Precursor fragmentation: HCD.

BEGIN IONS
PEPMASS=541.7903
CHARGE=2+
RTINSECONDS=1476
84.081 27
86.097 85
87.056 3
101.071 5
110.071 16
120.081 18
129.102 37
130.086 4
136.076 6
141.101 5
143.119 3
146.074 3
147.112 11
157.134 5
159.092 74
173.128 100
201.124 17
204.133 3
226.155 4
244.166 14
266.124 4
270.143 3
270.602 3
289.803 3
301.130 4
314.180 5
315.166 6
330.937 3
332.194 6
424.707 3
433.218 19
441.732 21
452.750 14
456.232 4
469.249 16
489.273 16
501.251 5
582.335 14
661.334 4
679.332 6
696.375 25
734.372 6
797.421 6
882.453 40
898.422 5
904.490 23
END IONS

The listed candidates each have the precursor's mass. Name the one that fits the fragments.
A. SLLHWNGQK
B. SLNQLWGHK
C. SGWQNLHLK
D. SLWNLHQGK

The answer is D.

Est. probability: 99%
Assignments:
m/z 173.128: a2
m/z 86.097: Imm-L/I
m/z 159.092: Imm-W
m/z 882.453: y7
m/z 129.102: y1-H2O
m/z 84.081: Imm-K-NH3
m/z 696.375: y6
m/z 441.732: y7 2+
m/z 433.218: y7-NH3 2+
m/z 201.124: b2
m/z 110.071: Imm-H
m/z 469.249: y4
m/z 582.335: y5
m/z 147.112: y1
m/z 332.194: y3
m/z 315.166: y3-NH3
m/z 734.372: b6-NH3
m/z 314.180: y3-H2O
m/z 501.251: b4
m/z 101.071: Imm-Q
m/z 301.130: int. WN
m/z 266.124: int. HQ
m/z 130.086: y1-NH3
m/z 204.133: y2
m/z 87.056: Imm-N